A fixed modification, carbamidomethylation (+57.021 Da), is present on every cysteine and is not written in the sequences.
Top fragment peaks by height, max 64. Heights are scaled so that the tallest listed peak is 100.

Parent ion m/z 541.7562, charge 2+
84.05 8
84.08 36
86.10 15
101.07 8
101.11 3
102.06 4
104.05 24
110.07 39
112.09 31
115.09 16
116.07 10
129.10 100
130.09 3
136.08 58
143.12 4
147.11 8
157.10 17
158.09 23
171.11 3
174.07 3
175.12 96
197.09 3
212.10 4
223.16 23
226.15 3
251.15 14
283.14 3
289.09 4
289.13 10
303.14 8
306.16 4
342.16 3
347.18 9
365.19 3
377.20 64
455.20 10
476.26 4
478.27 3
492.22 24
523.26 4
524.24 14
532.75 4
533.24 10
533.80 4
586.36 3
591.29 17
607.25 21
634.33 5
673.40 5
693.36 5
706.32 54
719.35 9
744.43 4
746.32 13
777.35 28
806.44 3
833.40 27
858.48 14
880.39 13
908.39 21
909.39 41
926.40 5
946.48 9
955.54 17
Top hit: GVYRDDAMR, probability 0.99
Modifications: none | Molecular formula: C44H71N15O15S | Calculated mass: 1081.4975 Da | Explained intensity: 66% | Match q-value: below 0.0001 | Protein match: Peptidase, M13 (Neprilysin) family (MXAN_3160, Q1D7L0) | Protein positions: 647-655 | Taxon: Myxococcus xanthus | Stretches of unproven order: G1-V2, Y3-R4
Matched peaks:
84.05 8 none
84.08 36 none
86.10 15 none
101.07 8 none
101.11 3 none
102.06 4 none
104.05 24 imm M
110.07 39 none
112.09 31 imm R-NH3
115.09 16 none
116.07 10 none
129.10 100 a(2)
130.09 3 none
136.08 58 imm Y
143.12 4 none
147.11 8 none
157.10 17 b(2)
158.09 23 y(1)-NH3
171.11 3 none
174.07 3 none
175.12 96 y(1)
197.09 3 none
212.10 4 none
223.16 23 none
226.15 3 none
251.15 14 none
283.14 3 none
289.09 4 none
289.13 10 y(2)-NH3
303.14 8 none
306.16 4 y(2)
342.16 3 none
347.18 9 none
365.19 3 none
377.20 64 y(3)
455.20 10 y(7)-NH3(2+)
476.26 4 b(4)
478.27 3 none
492.22 24 y(4)
523.26 4 none
524.24 14 none
532.75 4 precursor-H2O(2+)
533.24 10 precursor-NH3(2+)
533.80 4 none
586.36 3 none
591.29 17 b(5)
607.25 21 y(5)
634.33 5 none
673.40 5 none
693.36 5 none
706.32 54 b(6)
719.35 9 none
744.43 4 none
746.32 13 y(6)-NH3
777.35 28 b(7)
806.44 3 none
833.40 27 none
858.48 14 none
880.39 13 a(8)
908.39 21 b(8)
909.39 41 y(7)-NH3
926.40 5 y(7)
946.48 9 none
955.54 17 none
Apparently also in the isolation window: KPNASVAVAAR/2 at m/z 542.32, with 226.15 (b(2)), 586.36 (y(6)), 673.40 (y(7)), 744.43 (y(8)), 858.48 (y(9)), 955.54 (y(10))

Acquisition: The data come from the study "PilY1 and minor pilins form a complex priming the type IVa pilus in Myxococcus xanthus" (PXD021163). The sample derives from Myxococcus xanthus DK 1622. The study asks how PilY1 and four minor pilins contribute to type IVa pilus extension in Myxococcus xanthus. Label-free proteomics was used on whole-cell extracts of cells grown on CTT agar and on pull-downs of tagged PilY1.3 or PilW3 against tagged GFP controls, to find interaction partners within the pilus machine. Recorded for this sample: strain: DK1622 derivative. The proteins underwent trypsin digestion. Instrument | Q Exactive.